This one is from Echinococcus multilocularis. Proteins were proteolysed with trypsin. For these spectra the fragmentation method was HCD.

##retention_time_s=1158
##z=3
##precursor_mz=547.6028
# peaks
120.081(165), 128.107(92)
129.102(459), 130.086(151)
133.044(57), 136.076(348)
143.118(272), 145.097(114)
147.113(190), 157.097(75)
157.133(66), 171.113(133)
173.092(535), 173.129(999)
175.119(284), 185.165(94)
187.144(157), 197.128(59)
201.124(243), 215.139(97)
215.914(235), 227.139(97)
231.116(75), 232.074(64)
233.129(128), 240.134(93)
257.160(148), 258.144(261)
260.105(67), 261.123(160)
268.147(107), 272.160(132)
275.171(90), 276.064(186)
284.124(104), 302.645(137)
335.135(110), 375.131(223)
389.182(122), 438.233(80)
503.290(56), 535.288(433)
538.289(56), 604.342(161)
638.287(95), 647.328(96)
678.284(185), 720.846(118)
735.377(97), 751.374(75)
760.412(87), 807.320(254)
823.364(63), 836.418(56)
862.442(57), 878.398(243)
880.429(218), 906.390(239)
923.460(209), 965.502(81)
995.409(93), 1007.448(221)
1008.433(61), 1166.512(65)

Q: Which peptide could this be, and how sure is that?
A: TVYRNEDEVPYQK
Probability: 99%
Close rivals: none

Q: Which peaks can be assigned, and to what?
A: 129.102 (y1-H2O) | 130.086 (y1-NH3) | 136.076 (imm(Y)) | 147.113 (y1) | 173.129 (a2) | 201.124 (b2) | 257.160 (y2-H2O) | 258.144 (y2-NH3) | 268.147 (y4(2+)) | 275.171 (y2) | 389.182 (internal PYQ) | 438.233 (y3) | 535.288 (y4) | 720.846 (y11(2+)) | 878.398 (b7) | 1007.448 (b8)